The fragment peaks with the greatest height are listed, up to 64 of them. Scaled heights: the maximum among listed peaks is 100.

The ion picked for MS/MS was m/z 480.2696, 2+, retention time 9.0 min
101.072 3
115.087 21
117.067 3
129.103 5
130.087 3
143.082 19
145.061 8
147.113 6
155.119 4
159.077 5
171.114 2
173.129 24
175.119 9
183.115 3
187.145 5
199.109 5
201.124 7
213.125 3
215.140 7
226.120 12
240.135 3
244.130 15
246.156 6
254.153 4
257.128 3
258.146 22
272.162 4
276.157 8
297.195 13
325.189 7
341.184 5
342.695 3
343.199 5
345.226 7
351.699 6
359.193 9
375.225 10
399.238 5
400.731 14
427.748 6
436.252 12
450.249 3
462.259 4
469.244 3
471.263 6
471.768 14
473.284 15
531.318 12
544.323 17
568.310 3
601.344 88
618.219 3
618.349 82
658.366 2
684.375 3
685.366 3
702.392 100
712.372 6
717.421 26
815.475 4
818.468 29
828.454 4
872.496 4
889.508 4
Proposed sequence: SGLTGAQVAR
Confidence: high
Close rivals: none
Mods: none | Molecular formula: C39H70N14O14 | Precursor mass error: +5.3 ppm | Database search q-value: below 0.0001 | From protein: Neutral zinc metallopeptidase (DEACI_0831, A0A8S0X6R1) | Species: Acididesulfobacillus acetoxydans | Observed mass: 958.525 Da | Stretches of unproven order: none
Ions assigned:
* 175.119 = y1+
* 246.156 = y2+
* 345.226 = y3+
* 473.284 = y4+
* 544.323 = y5+
* 601.344 = y6+
* 702.392 = y7+
* 351.699 = y7++
* 815.475 = y8+
* 872.496 = y9+
* 145.061 = b2+
* 258.146 = b3+
* 359.193 = b4+
* 684.375 = y7-H2O+
* 685.366 = y7-NH3+
* 342.695 = y7-H2O++
* 399.238 = y8-H2O++
* 427.748 = y9-H2O++
* 240.135 = b3-H2O+
* 341.184 = b4-H2O+
* 469.244 = b6-H2O+
* 117.067 = a2+
* 471.263 = prec-H2O++
* 159.077 = TG internal
* 171.114 = GL internal
* 187.145 = LT-CO internal
* 215.140 = LT internal
* 254.153 = GLT-H2O internal
* 272.162 = GLT internal
* 101.072 = Q immonium
Further peaks fit a co-eluting peptide: AATVSGVVEK [z=2] - b2+ 143.082, y1+ 147.113, b3+ 244.130, y2+ 276.157, b4+ 343.199, y3+ 375.225, y5+ 531.318, y6+ 618.349, y7+ 717.421, y8+ 818.468

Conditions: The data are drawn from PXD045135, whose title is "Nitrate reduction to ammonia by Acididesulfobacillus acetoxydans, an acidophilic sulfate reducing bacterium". The sample was prepared from Acididesulfobacillus acetoxydans. Sample details: strain: DSM 29876; material: cells; medium: anoxic basal medium with glycerol and yeast extract; time: mid-exponential phase; treatment: nitrate as electron acceptor (20 mM nitrate). enzyme=trypsin. Data were collected with HCD fragmentation on Orbitrap Exploris 480.